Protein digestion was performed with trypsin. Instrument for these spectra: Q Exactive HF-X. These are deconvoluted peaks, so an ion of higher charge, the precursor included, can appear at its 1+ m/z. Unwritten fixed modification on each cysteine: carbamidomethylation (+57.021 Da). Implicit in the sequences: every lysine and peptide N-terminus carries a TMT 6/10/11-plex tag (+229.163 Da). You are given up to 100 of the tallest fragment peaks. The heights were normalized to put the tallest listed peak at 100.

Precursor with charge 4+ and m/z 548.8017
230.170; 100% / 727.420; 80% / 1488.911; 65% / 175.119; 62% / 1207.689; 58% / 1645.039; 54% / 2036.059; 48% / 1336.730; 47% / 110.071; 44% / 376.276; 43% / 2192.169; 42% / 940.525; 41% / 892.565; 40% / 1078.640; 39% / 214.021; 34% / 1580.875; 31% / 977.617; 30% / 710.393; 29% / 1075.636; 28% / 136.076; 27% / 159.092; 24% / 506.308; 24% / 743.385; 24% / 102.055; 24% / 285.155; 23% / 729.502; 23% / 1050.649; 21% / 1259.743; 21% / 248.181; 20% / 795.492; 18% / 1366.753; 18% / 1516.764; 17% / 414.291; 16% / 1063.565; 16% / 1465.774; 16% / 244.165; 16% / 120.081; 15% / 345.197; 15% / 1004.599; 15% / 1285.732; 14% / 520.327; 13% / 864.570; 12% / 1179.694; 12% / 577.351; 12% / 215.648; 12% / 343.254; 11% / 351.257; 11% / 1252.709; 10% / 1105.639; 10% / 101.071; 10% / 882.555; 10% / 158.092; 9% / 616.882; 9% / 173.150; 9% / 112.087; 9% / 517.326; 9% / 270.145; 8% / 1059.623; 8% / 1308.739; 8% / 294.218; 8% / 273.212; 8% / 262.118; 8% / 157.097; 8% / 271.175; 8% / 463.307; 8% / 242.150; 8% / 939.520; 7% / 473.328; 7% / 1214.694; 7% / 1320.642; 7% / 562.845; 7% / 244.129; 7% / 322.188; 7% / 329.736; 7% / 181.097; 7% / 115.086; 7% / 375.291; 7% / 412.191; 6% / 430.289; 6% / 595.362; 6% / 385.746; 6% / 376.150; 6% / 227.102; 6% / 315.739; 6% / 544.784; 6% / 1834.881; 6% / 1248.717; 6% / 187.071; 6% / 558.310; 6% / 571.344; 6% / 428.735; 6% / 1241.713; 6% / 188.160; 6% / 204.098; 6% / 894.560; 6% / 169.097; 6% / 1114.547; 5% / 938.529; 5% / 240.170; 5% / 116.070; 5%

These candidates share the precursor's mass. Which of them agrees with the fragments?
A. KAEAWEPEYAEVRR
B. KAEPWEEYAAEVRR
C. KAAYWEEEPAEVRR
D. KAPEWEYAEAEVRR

C, sequence KAAYWEEEPAEVRR.

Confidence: high, 99%
Peaks accounted for: 102.055 (imm E); 112.087 (imm R-17); 136.076 (imm Y); 158.092 (y1-17); 159.092 (imm W); 175.119 (y1); 215.648 (y3^2); 230.170 (whole tag); 294.218 (b1^2); 329.736 (b2^2); 428.735 (y7^2); 430.289 (y3); 710.393 (y6-17); 727.420 (y6); 729.502 (b3); 864.570 (a4); 892.565 (b4); 1050.649 (a5); 1078.640 (b5); 1114.547 (y9); 1179.694 (a6); 1207.689 (b6); 1308.739 (a7); 1336.730 (b7); 1465.774 (b8)